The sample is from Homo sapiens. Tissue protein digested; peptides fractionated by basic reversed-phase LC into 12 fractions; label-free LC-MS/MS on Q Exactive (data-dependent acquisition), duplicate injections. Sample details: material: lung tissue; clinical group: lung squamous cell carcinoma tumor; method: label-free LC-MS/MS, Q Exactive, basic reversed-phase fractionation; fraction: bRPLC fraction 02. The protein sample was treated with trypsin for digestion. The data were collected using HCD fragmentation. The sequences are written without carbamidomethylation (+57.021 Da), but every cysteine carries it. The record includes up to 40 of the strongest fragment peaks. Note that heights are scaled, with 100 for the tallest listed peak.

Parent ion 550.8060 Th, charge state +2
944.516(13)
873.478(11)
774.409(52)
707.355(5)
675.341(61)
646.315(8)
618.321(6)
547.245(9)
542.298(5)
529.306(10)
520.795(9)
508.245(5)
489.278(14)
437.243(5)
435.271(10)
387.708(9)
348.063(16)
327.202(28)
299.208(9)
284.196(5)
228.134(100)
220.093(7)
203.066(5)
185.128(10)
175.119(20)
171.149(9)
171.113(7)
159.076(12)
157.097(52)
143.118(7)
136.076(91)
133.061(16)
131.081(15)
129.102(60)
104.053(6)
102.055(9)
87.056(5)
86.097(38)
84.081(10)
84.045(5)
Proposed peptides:
- [+43.0058]-IAVVGEGREK | almost certain
Molecular formula: C46H81N15O16; Monoisotopic mass: 1099.5986 Da; Precursor error: -1.0 ppm; Matched intensity: 65%; Cleavages seen: 6 of 9; Stretches of unproven order: G7-K10
Ions assigned: b2 at 228.134 | y6 at 675.341 | a1 at 129.102 | y7 at 774.409 | b1 at 157.097 | immonium L/I at 86.097 | b3 at 327.202 | y4 at 489.278 | y9 at 944.516 | y8 at 873.478 | immonium K-NH3 at 84.081 | immonium E at 102.055 | a3 at 299.208 | y7++ at 387.708 | int(AV) at 171.113 | int(AV-CO) at 143.118 | y5 at 618.321 | p-NH3++ at 542.298 | y8++ at 437.243 | immonium E-H2O at 84.045